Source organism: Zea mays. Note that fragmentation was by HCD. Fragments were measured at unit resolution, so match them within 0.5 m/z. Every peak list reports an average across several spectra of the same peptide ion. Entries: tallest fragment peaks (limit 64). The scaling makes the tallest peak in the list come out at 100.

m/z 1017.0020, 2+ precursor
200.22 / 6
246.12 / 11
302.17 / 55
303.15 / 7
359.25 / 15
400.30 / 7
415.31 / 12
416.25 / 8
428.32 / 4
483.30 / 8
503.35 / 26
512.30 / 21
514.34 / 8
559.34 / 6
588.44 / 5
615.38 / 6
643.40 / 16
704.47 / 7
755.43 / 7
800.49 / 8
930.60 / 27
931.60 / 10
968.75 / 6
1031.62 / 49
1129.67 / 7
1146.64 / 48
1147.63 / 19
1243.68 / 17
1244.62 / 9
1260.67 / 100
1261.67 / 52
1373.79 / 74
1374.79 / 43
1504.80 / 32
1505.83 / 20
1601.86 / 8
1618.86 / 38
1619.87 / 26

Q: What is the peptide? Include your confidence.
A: TAEINMLNDTINSLQAER, very strong, 99%

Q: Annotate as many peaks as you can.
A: b3 (302.17); b4 (415.31); y4 (503.35); b5-NH3 (512.30); b6-NH3 (643.40); b7-H2O (755.43); y7-NH3 (800.49); y8 (930.60); y8 M+1 (931.60); y9 (1031.62); y10-NH3 (1129.67); y10 (1146.64); y10 M+1 (1147.63); y11-NH3 (1243.68); y11-NH3 M+1 (1244.62); y11 (1260.67); y11 M+1 (1261.67); y12 (1373.79); y12 M+1 (1374.79); y13 (1504.80); y13 M+1 (1505.83); y14-NH3 (1601.86); y14 (1618.86); y14 M+1 (1619.87)

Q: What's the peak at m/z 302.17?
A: The annotation at m/z 302.17 is b3, which stands for the first 3 residues (TAE), charge 1+.